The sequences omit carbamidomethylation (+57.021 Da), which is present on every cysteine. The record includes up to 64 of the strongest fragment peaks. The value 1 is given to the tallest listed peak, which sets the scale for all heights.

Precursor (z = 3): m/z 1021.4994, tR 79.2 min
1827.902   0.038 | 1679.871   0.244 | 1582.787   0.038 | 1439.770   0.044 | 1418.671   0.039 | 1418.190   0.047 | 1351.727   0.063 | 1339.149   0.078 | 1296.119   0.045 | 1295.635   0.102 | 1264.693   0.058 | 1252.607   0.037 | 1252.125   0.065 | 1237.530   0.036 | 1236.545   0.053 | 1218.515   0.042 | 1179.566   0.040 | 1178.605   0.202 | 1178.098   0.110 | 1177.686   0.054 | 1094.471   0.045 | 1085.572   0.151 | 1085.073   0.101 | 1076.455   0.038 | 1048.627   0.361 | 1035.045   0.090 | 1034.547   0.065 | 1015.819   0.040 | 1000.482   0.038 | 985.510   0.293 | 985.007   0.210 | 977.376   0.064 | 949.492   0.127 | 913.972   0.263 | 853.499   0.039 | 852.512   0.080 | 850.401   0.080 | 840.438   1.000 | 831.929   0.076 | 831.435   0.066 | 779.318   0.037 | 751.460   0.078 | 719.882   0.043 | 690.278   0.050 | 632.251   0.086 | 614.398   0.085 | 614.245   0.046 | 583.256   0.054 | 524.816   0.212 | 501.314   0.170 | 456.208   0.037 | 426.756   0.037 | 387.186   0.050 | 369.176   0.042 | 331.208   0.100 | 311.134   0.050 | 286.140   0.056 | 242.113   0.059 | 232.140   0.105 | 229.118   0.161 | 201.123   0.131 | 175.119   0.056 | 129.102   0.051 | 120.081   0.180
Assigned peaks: 175.119 = y1+ +R; 232.140 = y2+ +G; 331.208 = y3+ +V; 501.314 = y5+ +GI; 614.398 = y6+ +L; 751.460 = y7+ +H; 852.512 = y8+ +T; 426.756 = y8++; 1048.627 = y10+ +PV; 524.816 = y10++; 1264.693 = y12+ +SE; 1351.727 = y13+ +S; 719.882 = y14++ +S; 1679.871 = y17+ +PGS; 840.438 = y17++; 913.972 = y18++ +F; 949.492 = y19++ +A; 985.007 = y20++ +A; 1034.547 = y21++ +V; 1085.073 = y22++ +T; 1178.098 = y24++ +GE; 229.118 = b2+ +VE; 286.140 = b3+ +G; 387.186 = b4+ +T; 1094.471 = b11+; 1236.545 = b13+ +AA; 831.435 = y17-H2O++; 831.929 = y17-NH3++; 369.176 = b4-H2O+; 456.208 = b5-H2O+; 690.278 = b7-H2O+; 977.376 = b10-H2O+; 1076.455 = b11-H2O+; 1218.515 = b13-H2O+; 201.123 = a2+; 1015.819 = precursor-NH3+++; 242.113 = int PGS; 120.081 = F immonium; 985.510 = y20++ M+1; 1035.045 = y21++ M+1; 1085.572 = y22++ M+1; 1178.605 = y24++ M+1
Hits:
  VEGTSSM(ox)GETVAAFPGSSSSEPVTHLGIVGR: 99%
Formula: C129H208N36O48S
Calculated mass: 3061.4662 Da
Matched intensity: 83%
Backbone bonds with an ion: 21 of 30

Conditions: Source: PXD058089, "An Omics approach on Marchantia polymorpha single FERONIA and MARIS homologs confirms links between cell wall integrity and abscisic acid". Sample from Marchantia polymorpha. Digestion was done with trypsin. Measured on Q Exactive Plus (HCD).